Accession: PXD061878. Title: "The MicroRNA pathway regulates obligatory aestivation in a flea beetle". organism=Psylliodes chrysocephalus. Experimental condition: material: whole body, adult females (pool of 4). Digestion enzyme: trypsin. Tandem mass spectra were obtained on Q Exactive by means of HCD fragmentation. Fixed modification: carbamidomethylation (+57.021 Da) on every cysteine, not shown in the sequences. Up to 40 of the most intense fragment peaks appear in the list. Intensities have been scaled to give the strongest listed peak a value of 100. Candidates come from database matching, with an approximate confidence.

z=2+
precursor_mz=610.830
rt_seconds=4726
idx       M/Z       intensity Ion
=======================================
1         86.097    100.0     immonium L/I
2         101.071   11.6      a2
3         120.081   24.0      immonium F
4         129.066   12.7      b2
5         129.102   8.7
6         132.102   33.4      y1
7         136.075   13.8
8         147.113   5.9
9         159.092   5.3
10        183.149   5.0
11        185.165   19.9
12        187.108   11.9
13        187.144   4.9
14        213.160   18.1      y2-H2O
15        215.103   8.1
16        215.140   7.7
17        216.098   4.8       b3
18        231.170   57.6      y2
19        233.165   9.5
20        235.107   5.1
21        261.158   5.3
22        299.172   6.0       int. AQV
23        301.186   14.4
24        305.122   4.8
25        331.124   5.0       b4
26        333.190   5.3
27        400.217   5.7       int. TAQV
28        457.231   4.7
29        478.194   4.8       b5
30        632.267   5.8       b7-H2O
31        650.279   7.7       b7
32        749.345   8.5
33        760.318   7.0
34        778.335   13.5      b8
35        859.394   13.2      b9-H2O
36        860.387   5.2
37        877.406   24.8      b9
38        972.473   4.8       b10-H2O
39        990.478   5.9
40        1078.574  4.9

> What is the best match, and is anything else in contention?
GASDFTAQVIVL 0.99

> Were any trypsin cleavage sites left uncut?
No missed cleavages.